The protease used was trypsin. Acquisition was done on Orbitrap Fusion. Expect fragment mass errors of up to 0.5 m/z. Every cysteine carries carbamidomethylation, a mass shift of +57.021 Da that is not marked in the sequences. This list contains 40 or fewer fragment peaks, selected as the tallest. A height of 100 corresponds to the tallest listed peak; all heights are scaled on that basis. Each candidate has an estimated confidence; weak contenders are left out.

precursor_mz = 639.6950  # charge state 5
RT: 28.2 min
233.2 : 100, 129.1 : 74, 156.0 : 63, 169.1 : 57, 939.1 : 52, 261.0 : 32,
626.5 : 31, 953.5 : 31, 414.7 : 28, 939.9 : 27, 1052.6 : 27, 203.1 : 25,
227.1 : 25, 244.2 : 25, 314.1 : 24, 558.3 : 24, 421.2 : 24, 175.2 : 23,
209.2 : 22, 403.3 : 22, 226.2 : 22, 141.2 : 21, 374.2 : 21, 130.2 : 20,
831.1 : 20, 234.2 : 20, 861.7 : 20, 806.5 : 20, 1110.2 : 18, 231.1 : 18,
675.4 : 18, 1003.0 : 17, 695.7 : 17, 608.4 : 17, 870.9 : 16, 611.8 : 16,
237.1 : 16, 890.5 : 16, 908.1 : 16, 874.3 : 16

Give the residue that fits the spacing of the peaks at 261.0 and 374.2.
For a gap of 113.2, the match is leucine or isoleucine (L/I), with residue mass 113.1.

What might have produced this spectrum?
M(ox)ILTTETAVVDKPADEDEHGHGHHHGHAH
Estimated confidence: very high, 99%
Competing matches: -

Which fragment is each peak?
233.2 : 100 [a2], 129.1 : 74 [?], 156.0 : 63 [y1], 169.1 : 57 [?], 939.1 : 52 [y17^2], 261.0 : 32 [b2],
626.5 : 31 [y17^3], 953.5 : 31 [?], 414.7 : 28 [?], 939.9 : 27 [?], 1052.6 : 27 [?], 203.1 : 25 [?],
227.1 : 25 [y2], 244.2 : 25 [?], 314.1 : 24 [?], 558.3 : 24 [y5], 421.2 : 24 [y4], 175.2 : 23 [?],
209.2 : 22 [y2-H2O], 403.3 : 22 [?], 226.2 : 22 [?], 141.2 : 21 [?], 374.2 : 21 [b3], 130.2 : 20 [?],
831.1 : 20 [y23^3], 234.2 : 20 [?], 861.7 : 20 [?], 806.5 : 20 [b7], 1110.2 : 18 [y20^2], 231.1 : 18 [?],
675.4 : 18 [y12^2], 1003.0 : 17 [y18^2], 695.7 : 17 [?], 608.4 : 17 [?], 870.9 : 16 [?], 611.8 : 16 [?],
237.1 : 16 [?], 890.5 : 16 [y16^2], 908.1 : 16 [?], 874.3 : 16 [?]